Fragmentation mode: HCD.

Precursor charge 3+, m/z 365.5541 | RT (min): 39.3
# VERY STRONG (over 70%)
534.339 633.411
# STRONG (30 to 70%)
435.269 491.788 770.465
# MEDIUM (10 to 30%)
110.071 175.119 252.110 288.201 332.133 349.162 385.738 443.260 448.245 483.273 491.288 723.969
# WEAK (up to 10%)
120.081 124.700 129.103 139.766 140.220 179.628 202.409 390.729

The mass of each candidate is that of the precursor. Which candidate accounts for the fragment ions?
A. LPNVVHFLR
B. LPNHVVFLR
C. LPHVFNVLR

Final answer: B, LPNHVVFLR. Counting the matched b and y ions gives 6 for A, 8 for B and 3 for C.

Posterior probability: 0.99
Identified fragments: Imm-H = 110.07; Imm-F = 120.08; y1 = 175.12; internal-NH = 252.11; y2 = 288.20; internal-PNH = 349.16; y6 2+ = 385.74; y3 = 435.27; internal-HVVF = 483.27; y8 2+ = 491.29; y4 = 534.34; y5 = 633.41; y6 = 770.47